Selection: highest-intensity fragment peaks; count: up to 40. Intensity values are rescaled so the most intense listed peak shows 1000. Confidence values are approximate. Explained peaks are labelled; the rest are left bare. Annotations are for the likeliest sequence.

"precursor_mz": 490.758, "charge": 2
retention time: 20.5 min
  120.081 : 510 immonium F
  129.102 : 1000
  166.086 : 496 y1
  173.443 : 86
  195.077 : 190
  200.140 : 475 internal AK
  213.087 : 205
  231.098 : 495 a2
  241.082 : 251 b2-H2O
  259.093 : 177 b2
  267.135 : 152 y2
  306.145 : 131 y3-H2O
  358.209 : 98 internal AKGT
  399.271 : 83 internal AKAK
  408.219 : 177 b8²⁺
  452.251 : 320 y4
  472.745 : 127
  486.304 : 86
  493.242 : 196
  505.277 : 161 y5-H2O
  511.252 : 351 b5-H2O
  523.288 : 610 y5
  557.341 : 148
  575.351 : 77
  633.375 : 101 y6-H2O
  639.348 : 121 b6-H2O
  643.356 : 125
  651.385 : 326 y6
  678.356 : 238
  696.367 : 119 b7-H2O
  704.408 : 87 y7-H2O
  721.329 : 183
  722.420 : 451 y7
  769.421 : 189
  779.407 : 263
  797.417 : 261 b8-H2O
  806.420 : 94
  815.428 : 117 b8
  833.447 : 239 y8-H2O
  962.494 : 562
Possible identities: {"EEAKAKGTF": "almost certain, 99%"}
Formula: C43H69N11O15
Matched intensity: 63%
Backbone bonds with an ion: 6 of 8
Source protein: Transcription elongation factor A protein-like 9 (TCEAL9, Q9UHQ7)

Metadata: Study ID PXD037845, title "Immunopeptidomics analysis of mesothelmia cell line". The sample material stems from Homo sapiens. No digest: the peptides were measured without adding a protease. The peptides were measured on Orbitrap Fusion.